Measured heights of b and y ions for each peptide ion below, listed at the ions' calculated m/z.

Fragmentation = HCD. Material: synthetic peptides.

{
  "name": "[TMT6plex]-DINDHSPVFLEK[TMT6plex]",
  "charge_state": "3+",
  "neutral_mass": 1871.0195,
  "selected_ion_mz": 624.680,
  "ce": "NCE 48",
  "msms": [[345.197,56,"b1"],[376.276,37,"y1"],[412.709,12,"b5^2+"],[456.225,10,"b6^2+"],[458.281,20,"b2"],[504.751,4,"b7^2+"],[505.318,26,"y2"],[572.324,27,"b3"],[618.402,16,"y3"],[687.351,100,"b4"],[765.471,14,"y4"],[824.410,3,"b5"],[864.539,2,"y5"],[961.592,2,"y6"]]
}

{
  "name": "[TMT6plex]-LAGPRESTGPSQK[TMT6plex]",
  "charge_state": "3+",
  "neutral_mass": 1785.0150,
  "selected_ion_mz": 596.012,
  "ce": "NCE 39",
  "msms": [[343.254,74,"b1"],[344.713,56,"y4^2+"],[362.737,38,"b5^2+"],[373.224,18,"y5^2+"],[376.276,91,"y1"],[414.291,59,"b2"],[427.258,24,"b6^2+"],[467.264,32,"y7^2+"],[470.774,9,"b7^2+"],[471.313,62,"b3"],[504.334,53,"y2"],[521.298,12,"b8^2+"],[549.809,18,"b9^2+"],[591.366,62,"y3"],[598.335,15,"b10^2+"],[641.851,12,"b11^2+"],[658.362,21,"y10^2+"],[686.873,32,"y11^2+"],[688.419,88,"y4"],[705.881,29,"b12^2+"],[722.391,100,"y12^2+"],[745.441,74,"y5"],[846.488,18,"y6"],[933.520,24,"y7"],[1062.563,12,"y8"]]
}

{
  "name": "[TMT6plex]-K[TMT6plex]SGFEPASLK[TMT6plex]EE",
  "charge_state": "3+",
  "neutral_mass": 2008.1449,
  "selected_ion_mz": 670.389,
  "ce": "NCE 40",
  "msms": [[148.060,4,"y1"],[294.218,7,"b1^2+"],[337.734,9,"b2^2+"],[366.244,34,"b3^2+"],[439.779,35,"b4^2+"],[501.787,8,"y7^2+"],[504.300,100,"b5^2+"],[552.826,45,"b6^2+"],[587.428,13,"b1"],[588.345,34,"b7^2+"],[631.861,28,"b8^2+"],[634.361,41,"y3"],[674.460,2,"b2"],[688.403,7,"b9^2+"],[731.482,9,"b3"],[747.445,16,"y4"],[834.477,37,"y5"],[878.550,13,"b4"],[905.514,20,"y6"],[1002.567,50,"y7"],[1007.593,22,"b5"],[1131.609,3,"y8"],[1175.682,4,"b7"],[1262.714,3,"b8"],[1335.699,2,"y10"],[1422.731,4,"y11"]]
}

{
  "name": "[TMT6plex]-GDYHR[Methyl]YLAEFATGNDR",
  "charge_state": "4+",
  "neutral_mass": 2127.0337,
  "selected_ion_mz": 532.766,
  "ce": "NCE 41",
  "msms": [[175.119,43,"y1"],[231.109,4,"y4^2+"],[281.633,4,"y5^2+"],[287.192,3,"b1"],[290.146,7,"y2"],[291.491,8,"b5^3+"],[345.845,6,"b6^3+"],[351.674,3,"b4^2+"],[383.540,6,"b7^3+"],[402.219,40,"b2"],[404.189,11,"y3"],[407.219,2,"b8^3+"],[436.732,15,"b5^2+"],[461.210,62,"y4"],[518.264,16,"b6^2+"],[562.258,70,"y5"],[565.282,9,"b3"],[574.806,37,"b7^2+"],[610.325,44,"b8^2+"],[633.295,26,"y6"],[674.846,100,"b9^2+"],[702.341,7,"b4"],[748.380,11,"b10^2+"],[780.363,5,"y7"],[783.899,1,"b11^2+"]]
}

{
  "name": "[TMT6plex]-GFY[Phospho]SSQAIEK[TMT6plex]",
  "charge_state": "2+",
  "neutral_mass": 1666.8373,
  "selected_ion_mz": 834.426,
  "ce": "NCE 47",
  "msms": [[287.192,100,"b1"],[376.276,89,"y1"],[434.260,84,"b2"],[505.318,43,"y2"],[618.402,22,"y3"],[677.290,22,"b3"],[689.440,19,"y4"],[764.322,13,"b4"],[851.354,13,"b5"],[979.412,28,"b6"],[1050.449,9,"b7"]]
}